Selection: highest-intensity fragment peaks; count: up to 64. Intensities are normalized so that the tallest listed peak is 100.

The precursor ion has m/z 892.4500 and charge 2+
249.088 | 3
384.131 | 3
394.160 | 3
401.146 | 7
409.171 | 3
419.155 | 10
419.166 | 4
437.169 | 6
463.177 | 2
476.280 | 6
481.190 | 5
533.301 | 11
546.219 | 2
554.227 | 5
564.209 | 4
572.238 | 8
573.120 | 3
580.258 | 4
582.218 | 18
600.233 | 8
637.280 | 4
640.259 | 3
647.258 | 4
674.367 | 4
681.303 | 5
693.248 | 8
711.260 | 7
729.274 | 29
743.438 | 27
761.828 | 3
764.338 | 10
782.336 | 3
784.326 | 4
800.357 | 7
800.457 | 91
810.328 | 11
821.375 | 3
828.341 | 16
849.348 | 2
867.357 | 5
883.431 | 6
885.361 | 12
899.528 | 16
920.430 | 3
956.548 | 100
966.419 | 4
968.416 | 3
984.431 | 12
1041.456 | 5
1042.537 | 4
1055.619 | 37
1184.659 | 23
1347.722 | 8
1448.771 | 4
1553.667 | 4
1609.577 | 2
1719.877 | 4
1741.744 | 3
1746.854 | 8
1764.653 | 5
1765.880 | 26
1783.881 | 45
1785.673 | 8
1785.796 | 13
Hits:
#1 M[Oxidation]TSTYEVGVGPLGSITR [secure]
Molecular formula: C76H126N20O27S | Theoretical neutral mass: 1782.8822 Da | Explained intensity: 78% | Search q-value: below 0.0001 | Measured neutral mass: 1782.885 Da | Stretches of unproven order: M1-T2, P11-L12, S14-R17
What each peak is:
m/z 476.280: y4
m/z 533.301: y5
m/z 743.438: y7
m/z 800.457: y8
m/z 899.528: y9
m/z 956.548: y10
m/z 1055.619: y11
m/z 1184.659: y12
m/z 1347.722: y13
m/z 674.367: y13++
m/z 1448.771: y14
m/z 249.088: b2
m/z 437.169: b4
m/z 600.233: b5
m/z 729.274: b6
m/z 828.341: b7
m/z 885.361: b8
m/z 984.431: b9
m/z 1041.456: b10
m/z 419.155: b4-H2O
m/z 582.218: b5-H2O
m/z 711.260: b6-H2O
m/z 764.338: b7-CH4SO
m/z 810.328: b7-H2O
m/z 867.357: b8-H2O
m/z 920.430: b9-CH4SO
m/z 966.419: b9-H2O
m/z 409.171: a4
m/z 572.238: a5
m/z 883.431: p-H2O++
m/z 1783.881: p
m/z 394.160: int(TYE)
m/z 481.190: int(STYE)

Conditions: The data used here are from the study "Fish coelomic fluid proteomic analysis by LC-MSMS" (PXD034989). The enzyme used for digestion was trypsin. MS/MS acquired on timsTOF Pro.